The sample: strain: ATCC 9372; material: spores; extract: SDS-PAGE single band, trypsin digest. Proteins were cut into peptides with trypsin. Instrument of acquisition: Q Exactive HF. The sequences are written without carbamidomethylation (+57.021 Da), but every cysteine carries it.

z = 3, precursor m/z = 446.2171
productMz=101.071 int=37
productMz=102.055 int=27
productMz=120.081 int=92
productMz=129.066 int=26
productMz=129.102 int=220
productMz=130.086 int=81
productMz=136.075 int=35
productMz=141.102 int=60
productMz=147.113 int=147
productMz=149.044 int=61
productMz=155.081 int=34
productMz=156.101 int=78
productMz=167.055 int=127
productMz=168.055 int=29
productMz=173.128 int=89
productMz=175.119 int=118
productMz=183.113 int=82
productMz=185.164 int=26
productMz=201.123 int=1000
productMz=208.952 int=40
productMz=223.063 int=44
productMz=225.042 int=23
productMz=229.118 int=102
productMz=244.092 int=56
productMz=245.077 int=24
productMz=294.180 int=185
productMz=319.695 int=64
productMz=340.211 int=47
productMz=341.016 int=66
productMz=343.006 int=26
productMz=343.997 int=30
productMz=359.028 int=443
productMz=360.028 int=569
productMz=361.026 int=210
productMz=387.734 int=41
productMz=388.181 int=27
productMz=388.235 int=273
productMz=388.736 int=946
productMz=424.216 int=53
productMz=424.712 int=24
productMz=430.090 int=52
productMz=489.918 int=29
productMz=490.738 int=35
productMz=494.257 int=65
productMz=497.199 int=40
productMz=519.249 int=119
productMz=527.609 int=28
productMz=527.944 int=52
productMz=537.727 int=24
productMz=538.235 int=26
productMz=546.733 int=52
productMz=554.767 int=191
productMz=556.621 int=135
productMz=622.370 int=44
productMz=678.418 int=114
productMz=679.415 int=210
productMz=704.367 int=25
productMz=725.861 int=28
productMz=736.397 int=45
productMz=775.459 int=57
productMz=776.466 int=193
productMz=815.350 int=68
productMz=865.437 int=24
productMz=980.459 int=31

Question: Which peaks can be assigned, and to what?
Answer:
- 147.113: y1 +K
- 294.180: y2 +F
- 494.257: y4 +AE
- 736.397: y6 +NK
- 865.437: y7 +E
- 980.459: y8 +D
- 490.738: y8 2+
- 519.249: y9 2+ +G
- 554.767: y10 2+ +A
- 229.118: b2 +DI
- 129.102: y1-H2O
- 130.086: y1-NH3
- 424.216: y7-H2O 2+
- 424.712: y7-NH3 2+
- 201.123: a2
- 244.092: internal AGD
- 102.055: Imm-E
- 120.081: Imm-F

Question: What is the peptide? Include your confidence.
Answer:
- DIAGDENKAEFK, probability 0.99

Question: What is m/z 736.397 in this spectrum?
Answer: At m/z 736.397 the ion is y6, which denotes the last 6 residues (NKAEFK), charge 1+.